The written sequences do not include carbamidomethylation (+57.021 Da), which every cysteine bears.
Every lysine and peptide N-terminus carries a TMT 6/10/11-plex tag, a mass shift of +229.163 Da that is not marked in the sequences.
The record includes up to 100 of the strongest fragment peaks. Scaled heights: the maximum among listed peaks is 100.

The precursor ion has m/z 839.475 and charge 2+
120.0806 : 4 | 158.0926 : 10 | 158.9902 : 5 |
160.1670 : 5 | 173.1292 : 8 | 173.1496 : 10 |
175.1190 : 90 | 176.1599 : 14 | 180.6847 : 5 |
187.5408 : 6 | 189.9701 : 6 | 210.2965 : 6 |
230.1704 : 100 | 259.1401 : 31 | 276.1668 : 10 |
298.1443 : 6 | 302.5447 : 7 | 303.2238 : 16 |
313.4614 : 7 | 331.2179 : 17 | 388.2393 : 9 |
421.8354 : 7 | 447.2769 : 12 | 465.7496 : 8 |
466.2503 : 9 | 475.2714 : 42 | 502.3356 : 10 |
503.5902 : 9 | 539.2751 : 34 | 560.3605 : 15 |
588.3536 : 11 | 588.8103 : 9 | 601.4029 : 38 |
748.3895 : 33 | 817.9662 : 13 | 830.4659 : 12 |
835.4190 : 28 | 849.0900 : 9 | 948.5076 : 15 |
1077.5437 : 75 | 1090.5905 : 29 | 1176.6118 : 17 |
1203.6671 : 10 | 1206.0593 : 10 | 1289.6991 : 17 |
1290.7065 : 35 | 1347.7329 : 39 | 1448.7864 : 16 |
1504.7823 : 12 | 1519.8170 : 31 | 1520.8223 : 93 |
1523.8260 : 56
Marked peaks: {"y1": 175.1190, "y2": 276.1668, "y4": 502.3356, "y5": 601.4029, "y9": 1090.5905, "y10": 1203.6671, "y11": 1290.7065, "y12": 1347.7329, "b1": 331.2179, "b2": 388.2393, "b3": 475.2714, "b4": 588.3536, "b5": 748.3895, "b6": 835.4190, "b7": 948.5076, "b8": 1077.5437, "b9": 1176.6118, "b10": 1289.6991, "y1-NH3": 158.0926, "y2-NH3": 259.1401, "a1": 303.2238, "a3": 447.2769, "a4": 560.3605, "p-H2O++": 830.4659, "intact tag": 230.1704}
Assignment: TGSLCSLEVLITR
Estimated confidence: 99%
Other possibilities: none
Modified residues: only the fixed ones; Molecular formula: C69[13C]4H129N18[15N]O23S; Share of listed intensity explained: 64%; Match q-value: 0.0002; Source protein: Trafficking protein particle complex subunit 10 (TRAPPC10, P48553); Location: 1076-1088; Residues the ladder does not order: none

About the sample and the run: Sample organism: Homo sapiens. The sample: material: lung tissue; clinical group: never-smoker lung adenocarcinoma without EGFR or ALK alteration; extract: tryptic peptides, high-pH reversed-phase fraction, global proteome; fraction: 9. The sample was digested using trypsin. Mass spectrometer: Q Exactive. Fragmentation method: HCD.